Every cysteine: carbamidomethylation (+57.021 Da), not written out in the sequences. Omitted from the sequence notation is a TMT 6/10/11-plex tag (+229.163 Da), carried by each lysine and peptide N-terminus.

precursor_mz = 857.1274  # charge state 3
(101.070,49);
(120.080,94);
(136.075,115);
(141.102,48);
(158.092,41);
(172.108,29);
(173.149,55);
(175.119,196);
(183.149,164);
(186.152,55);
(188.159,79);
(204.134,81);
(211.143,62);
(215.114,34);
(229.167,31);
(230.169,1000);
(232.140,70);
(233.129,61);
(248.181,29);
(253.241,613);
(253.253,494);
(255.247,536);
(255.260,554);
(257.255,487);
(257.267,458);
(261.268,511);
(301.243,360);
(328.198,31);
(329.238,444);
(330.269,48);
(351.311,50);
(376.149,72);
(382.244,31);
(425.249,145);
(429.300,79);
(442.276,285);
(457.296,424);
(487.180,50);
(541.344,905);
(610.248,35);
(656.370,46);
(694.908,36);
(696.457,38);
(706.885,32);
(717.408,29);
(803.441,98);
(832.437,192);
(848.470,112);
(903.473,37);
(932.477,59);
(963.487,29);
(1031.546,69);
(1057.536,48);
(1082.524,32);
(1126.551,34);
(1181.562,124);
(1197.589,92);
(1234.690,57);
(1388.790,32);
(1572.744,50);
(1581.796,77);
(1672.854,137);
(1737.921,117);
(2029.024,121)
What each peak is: 230.169 -> whole tag | 541.344 -> y5 | 329.238 -> b1 | 457.296 -> b2 | 301.243 -> a1 | 442.276 -> y4 | 175.119 -> y1 | 832.437 -> b5 | 425.249 -> y4-NH3 | 1181.562 -> b8 | 2029.024 -> b13 | 1737.921 -> y13 | 136.075 -> Y immonium | 803.441 -> y7 | 120.080 -> F immonium | 429.300 -> a2 | 376.149 -> PYD internal | 232.140 -> y2 | 1031.546 -> y9 | 932.477 -> y8 | 101.070 -> Q immonium | 656.370 -> y6 | 158.092 -> y1-NH3 | 903.473 -> b6 | 694.908 -> y10 2+ | 610.248 -> PYDAY internal | 215.114 -> y2-NH3 | 328.198 -> y3-NH3 | 717.408 -> b4
Ranked matches:
1) VQPYDAYDKVEFDVPIGR (confidence 99%)
Mods: only the fixed ones; Calculated mass: 2568.3630 Da; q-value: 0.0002; Protein: Complex I-49kD (MGAL_10B067506, A0A8B6F6I0); Observed mass: 2568.360 Da

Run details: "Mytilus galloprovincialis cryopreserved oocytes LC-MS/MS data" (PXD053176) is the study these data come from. organism=Mytilus galloprovincialis. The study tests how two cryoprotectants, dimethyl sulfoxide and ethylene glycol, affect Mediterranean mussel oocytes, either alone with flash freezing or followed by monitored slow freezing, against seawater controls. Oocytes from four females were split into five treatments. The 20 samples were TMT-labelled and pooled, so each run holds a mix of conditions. Recorded for this sample: material: oocytes; multiplexed conditions: seawater control, DMSO 1.5 M, ethylene glycol 1.5 M, each cryoprotectant with flash freezing or monitored slow freezing; fraction: 5. The peptides come from proteins digested with trypsin. Measured on LTQ Orbitrap Elite.